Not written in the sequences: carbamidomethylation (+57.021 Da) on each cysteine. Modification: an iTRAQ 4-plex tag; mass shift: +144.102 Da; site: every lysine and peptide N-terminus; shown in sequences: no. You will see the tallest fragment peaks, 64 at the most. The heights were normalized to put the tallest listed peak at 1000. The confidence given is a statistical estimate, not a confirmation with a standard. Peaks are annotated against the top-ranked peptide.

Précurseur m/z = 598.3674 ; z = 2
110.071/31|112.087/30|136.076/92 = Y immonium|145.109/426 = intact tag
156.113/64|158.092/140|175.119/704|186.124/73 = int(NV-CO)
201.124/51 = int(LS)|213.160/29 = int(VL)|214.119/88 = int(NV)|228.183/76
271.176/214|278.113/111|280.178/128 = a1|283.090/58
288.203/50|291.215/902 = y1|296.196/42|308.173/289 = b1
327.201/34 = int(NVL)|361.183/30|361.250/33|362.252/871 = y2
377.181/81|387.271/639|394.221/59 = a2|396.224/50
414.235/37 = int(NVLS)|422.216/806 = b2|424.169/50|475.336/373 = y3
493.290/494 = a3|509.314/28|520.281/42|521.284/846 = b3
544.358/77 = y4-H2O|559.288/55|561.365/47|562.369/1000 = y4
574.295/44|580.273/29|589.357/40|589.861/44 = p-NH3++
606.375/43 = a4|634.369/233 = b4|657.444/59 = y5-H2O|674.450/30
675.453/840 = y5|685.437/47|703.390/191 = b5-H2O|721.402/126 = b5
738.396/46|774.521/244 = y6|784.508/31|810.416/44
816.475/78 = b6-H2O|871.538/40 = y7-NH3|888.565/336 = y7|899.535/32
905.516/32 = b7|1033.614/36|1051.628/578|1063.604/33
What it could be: {"YNVLSLAK": "99%"}
Molecular formula: C50[13C]6H94N12[15N]2O14
Monoisotopic mass: 1194.7216 Da
Error: -1.1 ppm
Share of listed intensity explained: 72%
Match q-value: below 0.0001
Protein match: Acrosin-binding protein (Acrbp, Q3V140)
Taxon: Mus musculus

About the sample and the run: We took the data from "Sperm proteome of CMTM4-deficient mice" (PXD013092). Sample species: Mus musculus. Pooled sperm proteins reduced with DTT, alkylated with iodoacetamide, trypsin digested overnight, iTRAQ labelled; analysed on a Q Exactive. Experimental condition: material: sperm; itraq mix: Cmtm4 knockout and wild type. Protein cleavage by trypsin. The spectra were recorded on Q Exactive.